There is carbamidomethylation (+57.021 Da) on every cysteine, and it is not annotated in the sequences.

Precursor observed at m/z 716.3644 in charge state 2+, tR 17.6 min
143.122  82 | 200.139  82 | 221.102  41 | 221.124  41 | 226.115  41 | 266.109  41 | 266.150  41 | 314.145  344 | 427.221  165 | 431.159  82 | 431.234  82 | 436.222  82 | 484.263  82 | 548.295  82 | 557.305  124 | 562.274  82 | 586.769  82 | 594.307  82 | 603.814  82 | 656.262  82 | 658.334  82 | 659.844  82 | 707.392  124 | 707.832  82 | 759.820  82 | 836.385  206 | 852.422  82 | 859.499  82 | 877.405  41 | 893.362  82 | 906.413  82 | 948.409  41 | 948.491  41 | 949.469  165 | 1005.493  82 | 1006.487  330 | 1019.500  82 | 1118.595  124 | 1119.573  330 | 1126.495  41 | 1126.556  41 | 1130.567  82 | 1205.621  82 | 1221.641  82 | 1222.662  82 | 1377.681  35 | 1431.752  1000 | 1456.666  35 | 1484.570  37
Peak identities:
| m/z | ion |
|---|---|
| 948.491 | y8 |
| 1005.493 | y9 |
| 1118.595 | y10 |
| 314.145 | b3 |
Top hit: NAQLGLNTACIEK
Estimated probability: 90%
PTMs: only the fixed ones | Molecular formula: C59H102N18O21S | Error: -3.2 ppm | Share of listed intensity explained: 11% | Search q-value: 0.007 | Precursor neutral mass: 1430.714 Da | Residues whose order the peaks leave open: N1-Q3, L6-K13

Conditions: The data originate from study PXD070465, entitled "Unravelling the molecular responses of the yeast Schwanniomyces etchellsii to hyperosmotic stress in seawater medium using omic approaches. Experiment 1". Experimental condition: organism: Schwanniomyces etchellsii; strain: CECT 11406; material: yeast cells. Cleavage enzyme: trypsin. Measurements were performed with TripleTOF 6600+ as the instrument.